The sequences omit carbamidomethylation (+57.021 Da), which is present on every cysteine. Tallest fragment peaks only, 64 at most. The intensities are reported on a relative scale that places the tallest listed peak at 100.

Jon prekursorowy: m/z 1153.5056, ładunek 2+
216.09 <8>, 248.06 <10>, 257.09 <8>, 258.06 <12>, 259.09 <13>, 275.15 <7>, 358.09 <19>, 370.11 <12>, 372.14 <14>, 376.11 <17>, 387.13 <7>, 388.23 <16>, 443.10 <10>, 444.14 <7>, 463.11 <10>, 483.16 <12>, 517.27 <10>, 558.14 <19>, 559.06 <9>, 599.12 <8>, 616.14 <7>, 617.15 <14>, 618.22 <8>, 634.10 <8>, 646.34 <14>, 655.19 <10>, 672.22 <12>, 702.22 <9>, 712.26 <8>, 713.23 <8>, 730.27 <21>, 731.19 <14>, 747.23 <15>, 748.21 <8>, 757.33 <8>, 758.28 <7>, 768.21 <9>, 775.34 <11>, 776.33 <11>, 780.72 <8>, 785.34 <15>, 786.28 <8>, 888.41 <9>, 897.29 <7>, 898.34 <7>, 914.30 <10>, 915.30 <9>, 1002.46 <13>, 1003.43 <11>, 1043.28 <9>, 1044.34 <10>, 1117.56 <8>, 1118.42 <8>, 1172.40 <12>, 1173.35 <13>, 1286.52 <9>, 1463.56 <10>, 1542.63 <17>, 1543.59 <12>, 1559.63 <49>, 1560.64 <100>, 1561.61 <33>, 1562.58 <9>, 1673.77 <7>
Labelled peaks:
248.06: b2
257.09: y2-18
258.06: y2-17
275.15: y2
358.09: b3-18
376.11: b3
388.23: y3
463.11: b4
517.27: y4
616.14: b6-18
617.15: b6-17
634.10: b6
646.34: y5
730.27: b7-17
747.23: b7
748.21: b7+i
757.33: y6-18
775.34: y6
888.41: y7
1002.46: y8
1043.28: b10-18
1044.34: b10-17
1117.56: y9
1172.40: b11-17
1286.52: b12-18
1542.63: y13-17
1543.59: y13-17+i
1559.63: y13
Suggested sequence: CSQSGNLPGCQDNLEEELQK (0.99)
PTMs: only the fixed ones; Molecular formula: C91H148N28O38S2; Calculated monoisotopic mass: 2304.9951 Da; Precursor mass error: +0.7 ppm; Share of listed intensity explained: 44%; Observed mass: 2304.997 Da

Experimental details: Digestion enzyme: trypsin. The peptide ions were fragmented by HCD. The fragment scans are low resolution (about ±0.5 m/z).